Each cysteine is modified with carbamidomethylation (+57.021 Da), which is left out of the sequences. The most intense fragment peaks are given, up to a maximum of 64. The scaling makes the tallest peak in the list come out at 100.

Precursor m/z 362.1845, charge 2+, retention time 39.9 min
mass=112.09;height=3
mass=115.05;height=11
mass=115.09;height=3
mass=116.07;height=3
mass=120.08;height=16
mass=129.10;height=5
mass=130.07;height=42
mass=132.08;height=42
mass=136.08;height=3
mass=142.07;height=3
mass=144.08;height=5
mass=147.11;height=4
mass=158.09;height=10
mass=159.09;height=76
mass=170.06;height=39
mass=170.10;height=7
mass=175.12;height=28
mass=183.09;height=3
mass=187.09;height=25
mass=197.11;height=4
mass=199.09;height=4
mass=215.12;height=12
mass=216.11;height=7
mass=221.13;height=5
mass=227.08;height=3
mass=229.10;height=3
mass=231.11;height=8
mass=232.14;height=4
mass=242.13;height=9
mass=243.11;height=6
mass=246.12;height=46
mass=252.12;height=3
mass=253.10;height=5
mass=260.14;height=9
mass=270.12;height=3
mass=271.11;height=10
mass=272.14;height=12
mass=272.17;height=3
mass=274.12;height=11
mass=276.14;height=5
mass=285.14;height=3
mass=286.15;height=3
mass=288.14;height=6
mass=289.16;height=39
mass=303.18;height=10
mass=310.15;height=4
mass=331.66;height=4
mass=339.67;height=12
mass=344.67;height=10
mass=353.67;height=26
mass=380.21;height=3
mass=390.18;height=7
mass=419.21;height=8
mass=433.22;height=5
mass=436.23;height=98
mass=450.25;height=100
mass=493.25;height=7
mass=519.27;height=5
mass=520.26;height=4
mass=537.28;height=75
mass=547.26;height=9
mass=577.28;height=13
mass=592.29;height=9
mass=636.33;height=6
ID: WTFGGR (confident)
PTMs: none | Formula: C34H46N10O8 | Error: +6.1 ppm | Protein: Semaphorin-4C (SEMA4C, Q9C0C4) | Species: Homo sapiens | Observed mass: 722.354 Da | Stretches of unproven order: none
Peak assignments:
  112.09 imm. R-NH3
  115.05 internal-GG
  120.08 imm. F
  158.09 y1-NH3
  159.09 imm. W
  175.12 y1
  215.12 y2-NH3
  232.14 y2
  260.14 a2
  270.12 b2-H2O
  272.14 y3-NH3
  288.14 b2
  289.16 y3
  353.67 precursor-NH3^2
  419.21 y4-NH3
  436.23 y4
  519.27 y5-H2O
  520.26 y5-NH3
  537.28 y5

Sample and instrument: This sample is of Homo sapiens origin. Protease for the digest: trypsin. Fragmentation was carried out by HCD.